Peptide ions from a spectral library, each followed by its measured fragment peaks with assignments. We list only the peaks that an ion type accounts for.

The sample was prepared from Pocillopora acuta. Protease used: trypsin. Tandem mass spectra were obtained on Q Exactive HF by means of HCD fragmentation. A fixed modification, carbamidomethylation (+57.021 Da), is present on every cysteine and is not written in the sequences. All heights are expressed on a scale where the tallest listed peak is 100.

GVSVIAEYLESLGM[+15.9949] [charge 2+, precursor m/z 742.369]
BEGIN PEAKS
129.102 | 34 <a(2)>
136.076 | 20 <Imm-Y>
143.118 | 3 <internal-LG-CO>
157.097 | 15 <b(2)>
157.133 | 5 <internal-IA-CO>
159.077 | 37 <y(2)-CH4SO>
159.113 | 8 <internal-VS-CO>
166.053 | 52 <y(1)>
171.113 | 5 <internal-LG>
173.128 | 7 <internal-SL-CO>
185.129 | 6 <internal-IA>
185.165 | 7 <internal-VI-CO>
187.108 | 9 <internal-VS>
201.087 | 5 <internal-AE>
201.123 | 12 <internal-SL>
205.064 | 5 <y(2)-H2O>
213.160 | 5 <internal-VI>
215.139 | 4 <internal-LE-CO>
223.074 | 100 <y(2)>
226.118 | 24 <b(3)-H2O>
243.133 | 9 <internal-LE>
244.129 | 17 <b(3)>
249.159 | 4 <internal-YL-CO>
258.145 | 4 <internal-SLG>
277.155 | 7 <internal-YL>
282.181 | 6 <internal-SVI-H2O>
300.191 | 3 <internal-SVI>
312.155 | 10 <internal-LES-H2O>
314.169 | 4 <internal-IAE>
315.203 | 6 <a(4)>
325.187 | 34 <b(4)-H2O>
330.166 | 8 <internal-LES>
336.158 | 18 <y(3)>
343.198 | 15 <b(4)>
364.150 | 8 <internal-AEY>
388.186 | 3 <internal-EYL-H2O>
406.197 | 8 <internal-EYL>
423.190 | 19 <y(4)>
493.228 | 4 <internal-YLES>
534.227 | 4 <y(5)-H2O>
552.233 | 7 <y(5)>
638.351 | 4 <b(7)-H2O>
656.358 | 4 <b(7)>
665.316 | 8 <y(6)>
801.412 | 4 <b(8)-H2O>
819.425 | 3 <b(8)>
828.381 | 5 <y(7)>
END PEAKS
Assignment confidence: 99%